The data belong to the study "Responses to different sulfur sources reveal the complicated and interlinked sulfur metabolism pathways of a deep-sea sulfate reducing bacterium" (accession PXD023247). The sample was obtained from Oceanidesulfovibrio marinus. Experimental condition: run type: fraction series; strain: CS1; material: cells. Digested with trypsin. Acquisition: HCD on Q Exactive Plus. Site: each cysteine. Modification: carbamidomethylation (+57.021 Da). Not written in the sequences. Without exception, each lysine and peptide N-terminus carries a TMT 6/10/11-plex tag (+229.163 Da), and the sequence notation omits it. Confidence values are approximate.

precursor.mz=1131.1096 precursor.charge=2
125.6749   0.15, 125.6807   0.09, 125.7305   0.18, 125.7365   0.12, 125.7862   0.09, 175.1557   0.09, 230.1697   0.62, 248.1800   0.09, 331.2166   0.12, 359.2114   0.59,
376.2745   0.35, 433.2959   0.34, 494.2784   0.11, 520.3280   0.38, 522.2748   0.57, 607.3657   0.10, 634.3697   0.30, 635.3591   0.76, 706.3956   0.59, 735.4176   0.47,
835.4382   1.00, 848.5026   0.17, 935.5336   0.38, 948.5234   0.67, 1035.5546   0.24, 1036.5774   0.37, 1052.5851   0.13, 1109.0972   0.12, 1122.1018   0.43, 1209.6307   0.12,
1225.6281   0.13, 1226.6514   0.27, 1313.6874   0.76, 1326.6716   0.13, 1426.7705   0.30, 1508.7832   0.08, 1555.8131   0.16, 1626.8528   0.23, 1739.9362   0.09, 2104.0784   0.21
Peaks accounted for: 376.2745 (y1 +K) | 433.2959 (y2 +G) | 520.3280 (y3 +S) | 634.3697 (y4 +N) | 735.4176 (y5 +T) | 848.5026 (y6 +L) | 935.5336 (y7 +S) | 1036.5774 (y8 +T) | 1226.6514 (y9 +W[+3.9949]) | 1313.6874 (y10 +S) | 1426.7705 (y11 +I) | 1555.8131 (y12 +E) | 1626.8528 (y13 +A) | 1739.9362 (y14 +L) | 359.2114 (b1 +E) | 522.2748 (b2 +Y) | 635.3591 (b3 +L) | 706.3956 (b4 +A) | 835.4382 (b5 +E) | 948.5234 (b6 +I) | 1035.5546 (b7 +S) | 1225.6281 (b8 +W[+3.9949]) | 1326.6716 (b9 +T) | 1209.6307 (y9-NH3) | 1508.7832 (b11-H2O) | 331.2166 (a1) | 494.2784 (a2) | 607.3657 (a3) | 1122.1018 (prec-H2O 2+) | 230.1697 (intact tag)
Match: EYLAEISW[+3.9949]TSLTNSGK (confidence 90%)
Mods: oxidation to kynurenine on W8 | Elemental formula: C95[13C]8H163N21[15N]2O33 | Calculated monoisotopic mass: 2260.1993 Da | Bonds covered: 15 of 15 | Protein: DUF4198 domain-containing protein (DQK91_18590, A0A6P1ZCS2) | Location: 81-96 | Observed mass: 2260.205 Da